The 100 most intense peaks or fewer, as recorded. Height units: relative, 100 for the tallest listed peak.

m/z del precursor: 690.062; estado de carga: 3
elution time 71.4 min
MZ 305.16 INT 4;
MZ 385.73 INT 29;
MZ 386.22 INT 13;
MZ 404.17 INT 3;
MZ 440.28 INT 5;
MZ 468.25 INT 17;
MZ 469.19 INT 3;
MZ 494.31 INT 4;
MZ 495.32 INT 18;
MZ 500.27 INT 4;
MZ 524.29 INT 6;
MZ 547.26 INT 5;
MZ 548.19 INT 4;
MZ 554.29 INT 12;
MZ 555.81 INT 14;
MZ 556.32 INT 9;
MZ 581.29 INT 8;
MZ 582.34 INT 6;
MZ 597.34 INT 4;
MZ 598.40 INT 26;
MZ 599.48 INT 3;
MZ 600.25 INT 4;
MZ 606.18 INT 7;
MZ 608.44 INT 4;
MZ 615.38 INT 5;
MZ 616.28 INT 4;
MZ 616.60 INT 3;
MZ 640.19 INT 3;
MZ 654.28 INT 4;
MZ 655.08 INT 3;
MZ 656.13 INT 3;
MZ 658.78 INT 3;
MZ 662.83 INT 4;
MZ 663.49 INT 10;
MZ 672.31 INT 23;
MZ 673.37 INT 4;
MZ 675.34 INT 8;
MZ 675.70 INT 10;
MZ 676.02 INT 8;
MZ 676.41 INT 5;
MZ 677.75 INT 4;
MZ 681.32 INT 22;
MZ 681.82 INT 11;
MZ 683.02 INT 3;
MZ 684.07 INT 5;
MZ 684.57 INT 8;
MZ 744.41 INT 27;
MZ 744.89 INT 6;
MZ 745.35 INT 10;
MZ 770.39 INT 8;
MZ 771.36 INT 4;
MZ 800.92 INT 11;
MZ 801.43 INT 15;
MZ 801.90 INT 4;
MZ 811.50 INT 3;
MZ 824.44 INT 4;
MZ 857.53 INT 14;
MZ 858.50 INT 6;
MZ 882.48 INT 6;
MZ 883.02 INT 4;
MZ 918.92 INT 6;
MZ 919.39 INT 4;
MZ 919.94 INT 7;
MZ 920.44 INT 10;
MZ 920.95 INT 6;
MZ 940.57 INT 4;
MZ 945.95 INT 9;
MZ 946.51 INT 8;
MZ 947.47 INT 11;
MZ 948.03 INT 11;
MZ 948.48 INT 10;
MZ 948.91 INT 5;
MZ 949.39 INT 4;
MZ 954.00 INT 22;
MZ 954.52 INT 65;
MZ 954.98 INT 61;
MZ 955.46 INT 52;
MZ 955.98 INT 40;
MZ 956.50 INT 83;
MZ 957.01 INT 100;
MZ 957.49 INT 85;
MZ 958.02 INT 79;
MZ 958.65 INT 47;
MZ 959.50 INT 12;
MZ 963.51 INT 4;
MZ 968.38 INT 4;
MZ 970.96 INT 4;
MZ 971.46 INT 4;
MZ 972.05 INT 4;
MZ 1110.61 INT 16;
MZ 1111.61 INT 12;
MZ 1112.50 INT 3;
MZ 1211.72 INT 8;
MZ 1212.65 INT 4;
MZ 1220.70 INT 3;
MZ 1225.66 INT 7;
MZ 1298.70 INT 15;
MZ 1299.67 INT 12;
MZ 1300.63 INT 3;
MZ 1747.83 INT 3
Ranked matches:
1. (+304.21)-YLYLTPQDYK(+304.21)R - very high, 99%
Theoretical neutral mass: 2067.1650 Da
Backbone bonds with an ion: 7 of 10
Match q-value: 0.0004
Protein: Acetyl-CoA carboxylase 1 (ACACA, Q13085)
Protein positions: 1750-1760
Order taken from the database: P6-D8, Y9-K10
Identified fragments: 385.73 is y3²⁺, 440.28 is a1, 468.25 is b1, 469.19 is b1 isotope, 555.81 is y6²⁺, 581.29 is b2, 662.83 is y8²⁺, 744.41 is b3 or y9²⁺, 770.39 is y3, 771.36 is y3 isotope, 801.43 is y10²⁺, 857.53 is b4, 858.50 is b4 isotope, 940.57 is b5-H2O, 948.03 is b10²⁺, 1110.61 is y6, 1111.61 is y6 isotope, 1211.72 is y7, 1212.65 is y7 isotope, 1298.70 is b8, 1299.67 is b8 isotope

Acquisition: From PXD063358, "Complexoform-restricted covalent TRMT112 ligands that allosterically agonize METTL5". The origin of the sample is Homo sapiens. Sample details: strain: Ramos; material: cells; extract: streptavidin enrichment of probe-labelled proteins (protein-directed ABPP); method: TMT multiplex, MS3, Orbitrap; multiplexed conditions: DMSO or competitors FWG-1A, FWG-1B, FWG-2A, FWG-2B (50 µM, 3 h) followed by alkyne probes FWG-3A, FWG-3B, FWG-4A, FWG-4B (10 µM, 1 h); fraction: 01. Protein digestion was performed with trypsin. Peptides were fragmented with CID. Fragment m/z values are accurate only to about 0.5.